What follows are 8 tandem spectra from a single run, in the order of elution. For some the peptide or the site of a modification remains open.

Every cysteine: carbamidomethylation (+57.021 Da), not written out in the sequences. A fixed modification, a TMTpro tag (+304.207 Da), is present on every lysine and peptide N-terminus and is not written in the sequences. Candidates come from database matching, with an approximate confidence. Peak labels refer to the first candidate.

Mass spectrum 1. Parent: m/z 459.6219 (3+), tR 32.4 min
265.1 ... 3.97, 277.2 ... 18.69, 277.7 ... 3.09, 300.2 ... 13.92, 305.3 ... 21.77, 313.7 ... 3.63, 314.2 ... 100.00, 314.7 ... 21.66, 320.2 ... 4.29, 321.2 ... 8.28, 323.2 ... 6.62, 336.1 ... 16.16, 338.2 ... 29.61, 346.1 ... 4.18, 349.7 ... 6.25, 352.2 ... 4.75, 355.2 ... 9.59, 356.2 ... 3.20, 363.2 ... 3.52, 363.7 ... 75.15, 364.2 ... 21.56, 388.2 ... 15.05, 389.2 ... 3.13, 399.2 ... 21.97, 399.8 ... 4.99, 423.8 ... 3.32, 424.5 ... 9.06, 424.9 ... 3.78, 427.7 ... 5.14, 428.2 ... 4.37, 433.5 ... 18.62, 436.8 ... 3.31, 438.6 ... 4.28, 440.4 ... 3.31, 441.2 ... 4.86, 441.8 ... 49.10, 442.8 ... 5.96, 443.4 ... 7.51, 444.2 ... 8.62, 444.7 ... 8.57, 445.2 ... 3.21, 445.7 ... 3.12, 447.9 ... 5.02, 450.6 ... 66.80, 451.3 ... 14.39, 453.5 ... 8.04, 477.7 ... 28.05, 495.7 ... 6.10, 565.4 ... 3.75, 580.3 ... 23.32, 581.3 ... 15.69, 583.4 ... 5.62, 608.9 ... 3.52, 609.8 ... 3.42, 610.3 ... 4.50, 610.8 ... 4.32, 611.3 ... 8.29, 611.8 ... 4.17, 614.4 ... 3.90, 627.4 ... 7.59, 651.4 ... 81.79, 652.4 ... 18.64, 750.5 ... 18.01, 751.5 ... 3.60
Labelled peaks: no ion series assigned
Interpretation: unidentified

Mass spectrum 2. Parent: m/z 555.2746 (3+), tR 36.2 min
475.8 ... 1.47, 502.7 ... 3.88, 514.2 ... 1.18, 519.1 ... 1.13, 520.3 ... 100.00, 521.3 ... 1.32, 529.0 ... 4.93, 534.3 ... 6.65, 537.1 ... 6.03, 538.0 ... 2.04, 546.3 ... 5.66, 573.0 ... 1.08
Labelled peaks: no ion series assigned
Interpretation: no peptide assigned

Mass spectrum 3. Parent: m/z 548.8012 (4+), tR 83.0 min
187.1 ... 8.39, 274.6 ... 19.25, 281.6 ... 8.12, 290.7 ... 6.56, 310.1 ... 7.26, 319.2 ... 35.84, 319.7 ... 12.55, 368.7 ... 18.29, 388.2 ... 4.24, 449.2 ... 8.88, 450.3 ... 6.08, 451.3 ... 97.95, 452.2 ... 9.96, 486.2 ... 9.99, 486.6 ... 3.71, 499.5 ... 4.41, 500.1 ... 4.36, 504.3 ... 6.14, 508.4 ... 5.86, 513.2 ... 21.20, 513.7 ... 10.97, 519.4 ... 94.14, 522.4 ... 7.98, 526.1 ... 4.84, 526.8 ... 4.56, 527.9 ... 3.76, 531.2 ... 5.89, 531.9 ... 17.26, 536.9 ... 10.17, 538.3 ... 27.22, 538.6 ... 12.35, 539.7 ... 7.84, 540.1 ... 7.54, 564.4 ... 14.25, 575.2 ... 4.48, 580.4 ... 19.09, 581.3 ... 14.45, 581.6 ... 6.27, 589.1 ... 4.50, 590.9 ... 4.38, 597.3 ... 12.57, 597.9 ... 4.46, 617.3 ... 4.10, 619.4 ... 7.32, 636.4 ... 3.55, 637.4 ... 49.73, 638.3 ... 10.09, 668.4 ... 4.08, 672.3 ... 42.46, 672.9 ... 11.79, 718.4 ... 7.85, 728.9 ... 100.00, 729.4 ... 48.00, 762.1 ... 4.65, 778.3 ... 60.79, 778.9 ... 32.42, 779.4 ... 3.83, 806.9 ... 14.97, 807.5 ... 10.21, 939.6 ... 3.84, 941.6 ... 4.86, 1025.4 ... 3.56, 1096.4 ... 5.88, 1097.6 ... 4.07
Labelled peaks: no ion series assigned
Interpretation: no confident match

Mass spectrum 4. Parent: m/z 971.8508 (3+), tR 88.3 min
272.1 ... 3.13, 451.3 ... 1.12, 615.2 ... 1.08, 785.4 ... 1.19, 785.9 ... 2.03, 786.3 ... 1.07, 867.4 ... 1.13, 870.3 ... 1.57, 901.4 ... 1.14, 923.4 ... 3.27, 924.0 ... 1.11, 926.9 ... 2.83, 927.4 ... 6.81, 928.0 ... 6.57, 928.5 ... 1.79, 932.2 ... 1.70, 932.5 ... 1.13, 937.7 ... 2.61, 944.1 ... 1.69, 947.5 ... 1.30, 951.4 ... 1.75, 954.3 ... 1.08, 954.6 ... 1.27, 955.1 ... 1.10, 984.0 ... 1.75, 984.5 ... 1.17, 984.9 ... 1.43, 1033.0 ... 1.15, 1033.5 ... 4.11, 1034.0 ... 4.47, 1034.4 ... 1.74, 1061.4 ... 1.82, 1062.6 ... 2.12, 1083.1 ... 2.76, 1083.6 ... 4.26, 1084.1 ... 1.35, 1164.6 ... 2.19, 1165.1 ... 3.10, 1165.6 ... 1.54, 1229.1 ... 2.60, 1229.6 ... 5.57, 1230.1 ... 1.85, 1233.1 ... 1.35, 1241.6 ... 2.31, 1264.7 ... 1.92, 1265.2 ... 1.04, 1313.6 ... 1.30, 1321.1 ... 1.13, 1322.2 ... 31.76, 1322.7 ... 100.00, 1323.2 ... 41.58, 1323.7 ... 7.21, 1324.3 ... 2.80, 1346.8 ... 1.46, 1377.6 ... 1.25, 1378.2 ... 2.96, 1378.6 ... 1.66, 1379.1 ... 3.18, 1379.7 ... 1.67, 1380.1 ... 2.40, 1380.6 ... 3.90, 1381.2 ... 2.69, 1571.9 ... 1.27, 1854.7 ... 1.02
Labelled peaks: [(272.1, "y2"), (1062.6, "y20++"), (785.9, "b12++"), (1033.5, "b17++"), (1164.6, "b19++"), (1229.1, "b20++"), (1322.2, "b22++"), (1229.6, "y11-H2O"), (1083.6, "b7-NH3")]
Interpretation: EWLGRPGLVEGAPADLVVYEADPR
Est. probability: 90%
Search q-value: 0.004; Protein's organism: Streptomyces formicae; Order not fixed by the main ion series: E1-G4, R5-A12, P13-V17, V18-Y19, A21-D22, P23-R24

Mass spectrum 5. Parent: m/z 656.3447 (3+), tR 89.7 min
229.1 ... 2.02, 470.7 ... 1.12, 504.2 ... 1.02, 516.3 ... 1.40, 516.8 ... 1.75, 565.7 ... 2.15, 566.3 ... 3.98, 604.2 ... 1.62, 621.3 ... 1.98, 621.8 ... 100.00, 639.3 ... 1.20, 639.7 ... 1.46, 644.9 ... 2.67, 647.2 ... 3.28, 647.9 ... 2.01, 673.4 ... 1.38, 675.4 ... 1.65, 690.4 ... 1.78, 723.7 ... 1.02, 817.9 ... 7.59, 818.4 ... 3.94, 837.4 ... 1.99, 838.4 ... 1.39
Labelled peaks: [(837.4, "y7"), (566.3, "b8++")]
Interpretation: AADLPCVVFSVDDVR
Est. probability: 90%
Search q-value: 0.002; Protein's organism: Streptomyces formicae; Order not fixed by the main ion series: A1-V8, F9-R15

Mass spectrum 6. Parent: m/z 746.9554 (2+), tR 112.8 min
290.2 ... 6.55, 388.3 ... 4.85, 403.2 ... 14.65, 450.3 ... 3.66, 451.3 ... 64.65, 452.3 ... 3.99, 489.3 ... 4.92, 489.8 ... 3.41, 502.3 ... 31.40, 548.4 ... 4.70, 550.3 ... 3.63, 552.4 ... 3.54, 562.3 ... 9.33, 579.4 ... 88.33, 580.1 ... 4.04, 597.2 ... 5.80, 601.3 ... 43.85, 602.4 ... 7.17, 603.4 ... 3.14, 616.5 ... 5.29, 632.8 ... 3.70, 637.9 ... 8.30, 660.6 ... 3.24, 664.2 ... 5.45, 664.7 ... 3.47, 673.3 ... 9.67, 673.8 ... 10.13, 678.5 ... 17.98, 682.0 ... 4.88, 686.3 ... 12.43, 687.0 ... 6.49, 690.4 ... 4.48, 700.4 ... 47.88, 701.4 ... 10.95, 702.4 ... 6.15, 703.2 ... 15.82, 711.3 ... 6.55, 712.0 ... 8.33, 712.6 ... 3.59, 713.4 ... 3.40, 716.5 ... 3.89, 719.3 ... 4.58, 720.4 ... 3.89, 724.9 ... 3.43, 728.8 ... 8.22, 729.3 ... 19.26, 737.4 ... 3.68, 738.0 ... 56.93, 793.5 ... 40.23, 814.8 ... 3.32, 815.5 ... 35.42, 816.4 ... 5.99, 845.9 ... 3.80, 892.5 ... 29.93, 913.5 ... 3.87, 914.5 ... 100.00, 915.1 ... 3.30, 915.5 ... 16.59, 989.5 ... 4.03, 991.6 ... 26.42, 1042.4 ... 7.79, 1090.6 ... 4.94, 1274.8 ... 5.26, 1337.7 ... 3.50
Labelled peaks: no ion series assigned
Interpretation: unidentified

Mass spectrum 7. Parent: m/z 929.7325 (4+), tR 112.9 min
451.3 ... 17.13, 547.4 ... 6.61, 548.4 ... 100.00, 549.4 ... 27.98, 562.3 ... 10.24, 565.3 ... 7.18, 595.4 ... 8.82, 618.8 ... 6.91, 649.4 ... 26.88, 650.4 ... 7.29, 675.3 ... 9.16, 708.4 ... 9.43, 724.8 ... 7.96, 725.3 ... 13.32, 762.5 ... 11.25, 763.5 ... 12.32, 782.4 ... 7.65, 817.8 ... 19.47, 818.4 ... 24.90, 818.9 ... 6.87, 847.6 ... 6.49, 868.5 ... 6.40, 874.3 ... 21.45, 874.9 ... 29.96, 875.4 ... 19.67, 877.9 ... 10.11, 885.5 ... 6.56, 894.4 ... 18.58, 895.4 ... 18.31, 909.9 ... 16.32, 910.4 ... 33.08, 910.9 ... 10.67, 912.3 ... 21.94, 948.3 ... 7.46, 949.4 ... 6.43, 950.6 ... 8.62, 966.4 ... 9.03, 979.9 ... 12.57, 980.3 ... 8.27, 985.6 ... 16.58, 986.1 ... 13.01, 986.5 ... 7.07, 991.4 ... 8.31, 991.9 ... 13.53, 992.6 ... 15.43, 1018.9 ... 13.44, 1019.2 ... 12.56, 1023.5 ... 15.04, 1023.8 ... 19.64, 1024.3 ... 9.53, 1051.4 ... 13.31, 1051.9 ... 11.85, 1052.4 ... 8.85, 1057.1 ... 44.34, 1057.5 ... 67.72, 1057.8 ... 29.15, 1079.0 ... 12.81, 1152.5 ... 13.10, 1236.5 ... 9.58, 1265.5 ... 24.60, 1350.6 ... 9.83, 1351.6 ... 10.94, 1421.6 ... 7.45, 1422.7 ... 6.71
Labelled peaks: no ion series assigned
Interpretation: not identified

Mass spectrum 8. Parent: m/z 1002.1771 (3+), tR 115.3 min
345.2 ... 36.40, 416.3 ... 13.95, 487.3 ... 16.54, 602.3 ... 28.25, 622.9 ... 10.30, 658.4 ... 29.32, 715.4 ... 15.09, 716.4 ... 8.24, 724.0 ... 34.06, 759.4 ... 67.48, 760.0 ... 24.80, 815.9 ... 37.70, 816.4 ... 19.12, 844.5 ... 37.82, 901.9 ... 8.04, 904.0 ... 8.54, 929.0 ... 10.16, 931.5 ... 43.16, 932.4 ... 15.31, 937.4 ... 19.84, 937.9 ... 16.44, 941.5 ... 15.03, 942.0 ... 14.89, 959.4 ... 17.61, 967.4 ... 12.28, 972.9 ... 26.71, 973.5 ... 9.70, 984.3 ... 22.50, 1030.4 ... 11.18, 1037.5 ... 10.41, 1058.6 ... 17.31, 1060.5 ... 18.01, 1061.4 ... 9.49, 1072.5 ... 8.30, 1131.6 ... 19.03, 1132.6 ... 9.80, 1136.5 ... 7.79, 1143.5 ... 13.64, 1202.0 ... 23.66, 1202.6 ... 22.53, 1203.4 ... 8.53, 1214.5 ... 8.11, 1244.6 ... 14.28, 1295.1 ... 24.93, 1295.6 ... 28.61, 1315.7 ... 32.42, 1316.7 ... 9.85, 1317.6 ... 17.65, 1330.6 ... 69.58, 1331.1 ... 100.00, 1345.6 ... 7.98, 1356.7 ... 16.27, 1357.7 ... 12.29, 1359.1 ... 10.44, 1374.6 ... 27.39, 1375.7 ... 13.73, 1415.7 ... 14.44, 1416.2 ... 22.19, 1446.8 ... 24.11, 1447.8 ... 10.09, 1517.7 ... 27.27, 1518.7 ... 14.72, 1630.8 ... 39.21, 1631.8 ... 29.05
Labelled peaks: [(1131.6, "y10"), (1136.5, "y22++"), (1517.7, "b12"), (759.4, "b12++"), (937.4, "b16++"), (1037.5, "b18++"), (1416.2, "b25++"), (715.4, "b4-H2O"), (972.9, "y19++ or b17++"), (1060.5, "y9 or b7"), (716.4, "b4-H2O iso1"), (1132.6, "y10 iso1"), (1518.7, "b12 iso1")]
Interpretation: AGHYDLVVETAGAPSTAQDACALARR
Est. probability: 50%

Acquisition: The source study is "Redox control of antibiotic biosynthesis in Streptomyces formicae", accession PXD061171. The biological material was derived from Streptomyces formicae. Sample conditions: material: whole-cell biomass; medium: SFM agar; time: 5 days growth. Enzyme used for proteolysis: trypsin. Instrument: Orbitrap Eclipse; fragmentation: CID. The fragment scans are low resolution (about ±0.5 m/z).